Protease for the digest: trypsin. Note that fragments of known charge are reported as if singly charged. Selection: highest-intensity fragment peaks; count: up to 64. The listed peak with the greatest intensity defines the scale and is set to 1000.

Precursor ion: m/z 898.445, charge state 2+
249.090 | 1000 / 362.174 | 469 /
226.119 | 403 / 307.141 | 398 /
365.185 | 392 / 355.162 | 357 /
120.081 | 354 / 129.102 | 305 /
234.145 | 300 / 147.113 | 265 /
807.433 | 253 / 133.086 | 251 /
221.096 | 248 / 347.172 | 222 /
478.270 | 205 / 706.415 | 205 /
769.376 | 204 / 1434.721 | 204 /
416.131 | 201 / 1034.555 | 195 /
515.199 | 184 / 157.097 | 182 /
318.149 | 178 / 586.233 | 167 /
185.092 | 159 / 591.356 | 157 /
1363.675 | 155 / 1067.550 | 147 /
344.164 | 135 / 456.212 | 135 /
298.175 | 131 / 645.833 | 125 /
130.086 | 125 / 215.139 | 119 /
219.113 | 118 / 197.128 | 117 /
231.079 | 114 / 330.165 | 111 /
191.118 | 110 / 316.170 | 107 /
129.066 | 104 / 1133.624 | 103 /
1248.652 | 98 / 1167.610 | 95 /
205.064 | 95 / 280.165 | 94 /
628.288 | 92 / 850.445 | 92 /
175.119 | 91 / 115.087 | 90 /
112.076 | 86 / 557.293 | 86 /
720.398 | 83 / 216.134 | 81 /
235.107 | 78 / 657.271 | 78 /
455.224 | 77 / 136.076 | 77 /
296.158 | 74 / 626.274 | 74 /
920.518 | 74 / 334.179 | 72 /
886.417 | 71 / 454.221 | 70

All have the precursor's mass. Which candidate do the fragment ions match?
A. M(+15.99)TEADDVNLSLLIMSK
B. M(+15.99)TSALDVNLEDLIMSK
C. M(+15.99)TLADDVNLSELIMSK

It is C, M(+15.99)TLADDVNLSELIMSK.

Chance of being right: 0.99
Peak labels: 147.113 = y1; 234.145 = y2; 365.185 = y3; 478.270 = y4; 591.356 = y5; 720.398 = y6; 807.433 = y7; 920.518 = y8; 1034.555 = y9; 1133.624 = y10; 1248.652 = y11; 1363.675 = y12; 1434.721 = y13; 249.090 = b2; 362.174 = b3; 129.102 = y1-H2O; 130.086 = y1-NH3; 216.134 = y2-H2O; 347.172 = y3-H2O; 185.092 = b2-CH4SO; 231.079 = b2-H2O; 298.175 = b3-CH4SO; 344.164 = b3-H2O; 221.096 = a2; 334.179 = a3; 197.128 = internal TL-H2O; 215.139 = internal TL; 330.165 = internal LSE